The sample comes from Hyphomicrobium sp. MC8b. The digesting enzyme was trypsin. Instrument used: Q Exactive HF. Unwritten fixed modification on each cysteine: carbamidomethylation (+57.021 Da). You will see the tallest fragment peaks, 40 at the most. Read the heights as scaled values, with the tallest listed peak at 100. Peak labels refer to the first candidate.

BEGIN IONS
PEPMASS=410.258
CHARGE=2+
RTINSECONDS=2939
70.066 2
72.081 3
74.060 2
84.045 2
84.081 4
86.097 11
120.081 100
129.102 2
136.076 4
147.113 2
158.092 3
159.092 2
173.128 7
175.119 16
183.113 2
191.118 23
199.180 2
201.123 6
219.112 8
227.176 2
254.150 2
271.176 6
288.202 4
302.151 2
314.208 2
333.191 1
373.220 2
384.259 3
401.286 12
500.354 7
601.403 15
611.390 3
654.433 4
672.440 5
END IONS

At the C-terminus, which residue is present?
R = arginine.

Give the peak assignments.
175.12 -> y1 | 288.20 -> y2 | 401.29 -> y3 | 500.35 -> y4 | 601.40 -> y5 | 672.44 -> y6 | 219.11 -> b2 | 158.09 -> y1-NH3 | 271.18 -> y2-NH3 | 384.26 -> y3-NH3 | 654.43 -> y6-H2O | 302.15 -> b3-H2O | 191.12 -> a2 | 173.13 -> int(TV-CO) | 183.11 -> int(TV-H2O) | 199.18 -> int(IL-CO) | 201.12 -> int(TV) | 227.18 -> int(IL) | 314.21 -> int(TVI) | 72.08 -> imm(V) | 74.06 -> imm(T) | 86.10 -> imm(L/I) | 120.08 -> imm(F)

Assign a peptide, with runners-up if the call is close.
FATVILR (confident, 99%)

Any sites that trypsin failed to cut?
It has none.

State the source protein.
Parvulin-like PPIase (SAMN04488557_3909, A0A1I7NWB2, Hyphomicrobium facile), residues 343 to 349.

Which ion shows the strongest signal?
The ion observed at m/z 120.081 is imm(F). It represents the immonium ion of phenylalanine.

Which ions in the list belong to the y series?
y1, y2, y3, y4, y5 and y6.